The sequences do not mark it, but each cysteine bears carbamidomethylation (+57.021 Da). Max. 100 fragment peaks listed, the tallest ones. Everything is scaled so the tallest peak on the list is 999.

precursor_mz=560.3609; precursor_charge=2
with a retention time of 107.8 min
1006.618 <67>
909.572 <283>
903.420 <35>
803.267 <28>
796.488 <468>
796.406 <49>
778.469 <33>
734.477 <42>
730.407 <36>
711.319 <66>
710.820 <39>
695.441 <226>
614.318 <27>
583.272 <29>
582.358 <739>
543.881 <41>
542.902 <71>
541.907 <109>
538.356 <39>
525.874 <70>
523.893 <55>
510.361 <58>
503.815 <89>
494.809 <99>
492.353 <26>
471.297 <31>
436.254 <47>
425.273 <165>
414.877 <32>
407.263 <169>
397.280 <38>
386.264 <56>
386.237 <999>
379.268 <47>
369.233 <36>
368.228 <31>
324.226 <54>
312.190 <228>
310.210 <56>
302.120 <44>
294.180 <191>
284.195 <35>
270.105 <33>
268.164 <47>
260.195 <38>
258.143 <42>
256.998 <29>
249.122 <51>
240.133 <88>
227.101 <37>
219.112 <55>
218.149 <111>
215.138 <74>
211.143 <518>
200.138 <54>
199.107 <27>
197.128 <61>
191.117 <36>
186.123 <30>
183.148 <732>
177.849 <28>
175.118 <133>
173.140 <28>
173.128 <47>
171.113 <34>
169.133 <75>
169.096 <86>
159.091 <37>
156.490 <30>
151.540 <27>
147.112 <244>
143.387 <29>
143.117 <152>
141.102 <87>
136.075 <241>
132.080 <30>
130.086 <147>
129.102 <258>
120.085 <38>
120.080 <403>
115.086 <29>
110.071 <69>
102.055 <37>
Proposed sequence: LPLTLPVPAAK
Assignment confidence: near certain, 99%
Alternatives: nothing close
Modified residues: none
Formula: C54H94N12O13
Bond coverage: 8 of 10
Observed mass: 1118.707 Da
Fragment ions:
y1	147.112
y2	218.149
y4	386.237
y6	582.358
y7	695.441
y8	796.488
y9	909.572
y10	1006.618
y10(2+)	503.815
b2	211.143
b3	324.226
b4	425.273
b5	538.356
b7	734.477
y1-18	129.102
y1-17	130.086
y2-18	200.138
y4-18	368.228
y10-18(2+)	494.809
b4-18	407.263
a2	183.148
a4	397.280
a5	510.361
int. PA-28	141.102
int. PA	169.096
int. PV-28	169.133
int. PV	197.128
int. LT	215.138
int. PAA	240.133
int. VPA	268.164
int. PVP	294.180
int. LPV	310.210
int. PLT	312.190
int. PVPAA	436.254

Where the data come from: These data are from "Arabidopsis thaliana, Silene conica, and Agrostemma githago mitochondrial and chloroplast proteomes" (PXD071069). Conditions of this sample: organism: Arabidopsis thaliana; strain: Col-0; material: purified chloroplasts from rosette leaves; time: about 9 weeks after sowing; medium: potting mix, short day (10 h light); extract: PreOmics iST lysis, S-trap tryptic digest. Proteins were cut into peptides with trypsin. Run on Q Exactive HF, fragmented with HCD.